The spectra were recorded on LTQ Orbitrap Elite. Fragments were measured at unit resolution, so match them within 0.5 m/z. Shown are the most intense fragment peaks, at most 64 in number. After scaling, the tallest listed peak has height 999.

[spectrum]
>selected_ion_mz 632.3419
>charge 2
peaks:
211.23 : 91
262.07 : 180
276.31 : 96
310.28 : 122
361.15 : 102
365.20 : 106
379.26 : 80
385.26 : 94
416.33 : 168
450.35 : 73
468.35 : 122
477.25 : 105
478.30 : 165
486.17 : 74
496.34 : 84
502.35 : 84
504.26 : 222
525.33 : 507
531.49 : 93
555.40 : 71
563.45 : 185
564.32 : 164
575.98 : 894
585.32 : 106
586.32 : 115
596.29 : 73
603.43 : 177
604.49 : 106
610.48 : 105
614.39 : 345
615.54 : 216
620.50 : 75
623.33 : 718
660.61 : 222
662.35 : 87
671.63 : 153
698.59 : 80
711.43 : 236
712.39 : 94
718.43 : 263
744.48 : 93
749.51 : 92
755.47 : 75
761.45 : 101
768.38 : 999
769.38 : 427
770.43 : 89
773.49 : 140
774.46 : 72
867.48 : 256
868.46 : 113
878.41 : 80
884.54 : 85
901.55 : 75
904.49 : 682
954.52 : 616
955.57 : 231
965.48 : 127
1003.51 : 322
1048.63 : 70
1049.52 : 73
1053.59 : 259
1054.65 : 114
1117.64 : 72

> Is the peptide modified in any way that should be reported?
Yes. To be listed: carbamidomethylation on C10.

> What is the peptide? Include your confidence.
- LPVSVGFSGC(+57.02)LK (firm)

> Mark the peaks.
768.38 = y7; 575.98 = y11(2+); 623.33 = precursor-18(2+); 954.52 = y9; 769.38 = y7 M+1; 1053.59 = y10; 867.48 = y8; 711.43 = y6; 955.57 = y9 M+1; 478.30 = b5-18; 564.32 = y5; 310.28 = b3; 468.35 = a5; 1054.65 = y10 M+1; 868.46 = y8 M+1; 477.25 = y4; 712.39 = y6 M+1; 211.23 = b2; 496.34 = b5; 379.26 = b4-18; 1117.64 = b11

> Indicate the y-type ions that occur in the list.
y4, y5, y6, y7, y8, y9, y10 and y11.